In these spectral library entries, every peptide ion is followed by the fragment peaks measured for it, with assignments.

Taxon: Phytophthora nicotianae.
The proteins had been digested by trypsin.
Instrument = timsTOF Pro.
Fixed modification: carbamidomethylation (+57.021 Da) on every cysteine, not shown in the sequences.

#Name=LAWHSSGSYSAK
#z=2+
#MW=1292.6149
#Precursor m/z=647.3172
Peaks
480.259;2%
481.236;1%
508.278;1%
556.272;1%
590.772;3% "y11(2+)"
595.307;1% "b5"
638.817;2%
699.327;2% "y7"
786.370;10% "y8"
826.388;1% "b8"
923.428;11% "y9"
945.440;1%
989.438;1% "b9"
1076.486;1% "b10"
1109.539;12%
1147.522;2% "b11"
1293.628;100% "precursor"
//
Reliability: near certain, 99%